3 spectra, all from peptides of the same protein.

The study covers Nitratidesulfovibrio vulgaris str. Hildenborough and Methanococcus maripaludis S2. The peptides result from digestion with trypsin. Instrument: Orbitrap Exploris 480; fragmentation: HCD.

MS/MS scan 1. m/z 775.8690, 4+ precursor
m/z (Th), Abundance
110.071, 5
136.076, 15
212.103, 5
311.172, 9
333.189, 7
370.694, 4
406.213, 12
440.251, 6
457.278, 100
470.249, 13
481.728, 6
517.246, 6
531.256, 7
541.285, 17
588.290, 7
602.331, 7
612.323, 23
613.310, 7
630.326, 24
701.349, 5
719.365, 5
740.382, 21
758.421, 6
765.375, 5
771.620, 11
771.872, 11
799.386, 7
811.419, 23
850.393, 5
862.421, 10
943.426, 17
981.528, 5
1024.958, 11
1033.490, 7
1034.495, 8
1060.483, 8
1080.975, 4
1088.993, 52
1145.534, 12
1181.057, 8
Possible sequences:
* RGPNYPNYAMNVGHQGEYAGIAQAAHSAR [0.99]
What each peak is: 333.189: y3 +SAR; 470.249: y4 +H; 541.285: y5 +A; 612.323: y6 +A; 740.382: y7 +Q; 370.694: y7²⁺; 811.419: y8 +A; 406.213: y8²⁺; 981.528: y10 +GI; 701.349: y14²⁺; 765.375: y15²⁺ +Q; 862.421: y17²⁺ +GH; 1034.495: y20²⁺ +MNV; 588.290: b5; 799.386: b7 +PN; 481.728: b8²⁺ +Y; 1033.490: b9 +A; 517.246: b9²⁺; 850.393: b15²⁺; 943.426: b17²⁺ +GE; 1024.958: b18²⁺ +Y; 1060.483: b19²⁺ +A; 1088.993: b20²⁺ +G; 1145.534: b21²⁺ +I; 1181.057: b22²⁺ +A; 771.620: parent-NH3⁴⁺; 212.103: internal PN; 110.071: immonium H; 136.076: immonium Y; 771.872: parent-NH3⁴⁺ M+1

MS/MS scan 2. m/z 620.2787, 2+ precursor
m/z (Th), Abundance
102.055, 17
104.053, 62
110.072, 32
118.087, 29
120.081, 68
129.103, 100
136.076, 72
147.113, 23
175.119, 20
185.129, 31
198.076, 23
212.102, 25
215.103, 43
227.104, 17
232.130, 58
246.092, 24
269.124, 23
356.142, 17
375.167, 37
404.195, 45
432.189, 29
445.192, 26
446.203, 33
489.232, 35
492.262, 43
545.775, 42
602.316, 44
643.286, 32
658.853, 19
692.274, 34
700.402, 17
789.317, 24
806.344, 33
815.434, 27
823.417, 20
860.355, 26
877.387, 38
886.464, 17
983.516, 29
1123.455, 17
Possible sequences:
* GPNYPNYAMNV [0.99]
What each peak is: 118.087: y1 +V; 232.130: y2 +N; 269.124: b3 +GPN; 432.189: b4 +Y; 643.286: b6 +PN; 806.344: b7 +Y; 877.387: b8 +A; 215.103: y2-NH3; 789.317: b7-NH3; 860.355: b8-NH3; 404.195: a4; 375.167: internal PNY; 446.203: internal PNYA; 104.053: immonium M; 136.076: immonium Y

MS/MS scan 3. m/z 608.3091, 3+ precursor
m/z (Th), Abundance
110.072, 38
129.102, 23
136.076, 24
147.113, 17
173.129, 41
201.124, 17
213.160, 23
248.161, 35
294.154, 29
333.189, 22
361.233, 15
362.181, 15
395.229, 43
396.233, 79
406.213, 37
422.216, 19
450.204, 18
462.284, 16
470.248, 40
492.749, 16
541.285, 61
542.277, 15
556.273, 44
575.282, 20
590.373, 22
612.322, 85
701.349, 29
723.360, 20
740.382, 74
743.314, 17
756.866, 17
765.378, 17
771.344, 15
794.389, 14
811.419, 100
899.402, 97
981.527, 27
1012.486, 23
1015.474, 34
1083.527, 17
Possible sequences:
* VGHQGEYAGIAQAAHSAR [0.99]
What each peak is: 333.189: y3 +SAR; 470.248: y4 +H; 541.285: y5 +A; 612.322: y6 +A; 740.382: y7 +Q; 811.419: y8 +A; 406.213: y8²⁺; 981.527: y10 +GI; 701.349: y14²⁺; 765.378: y15²⁺ +Q; 556.273: y16³⁺ +H; 575.282: y17³⁺ +G; 294.154: b3 +VGH; 422.216: b4 +Q; 771.344: b7 +GEY; 899.402: b9 +AG; 450.204: b9²⁺; 1012.486: b10 +I; 1083.527: b11 +A; 723.360: y7-NH3; 362.181: y7-NH3²⁺; 794.389: y8-NH3; 756.866: y15-NH3²⁺; 129.102: a2; 110.072: immonium H; 136.076: immonium Y

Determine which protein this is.
Methyl-coenzyme M reductase subunit alpha (mcrA, Q6LWZ5, Methanococcus maripaludis).

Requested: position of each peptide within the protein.
RGPNYPNYAMNVGHQGEYAGIAQAAHSAR (474-502), GPNYPNYAMNV (475-485), VGHQGEYAGIAQAAHSAR (485-502).

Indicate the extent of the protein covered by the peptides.
The coverage comes to 29 of 553 residues, or 5%.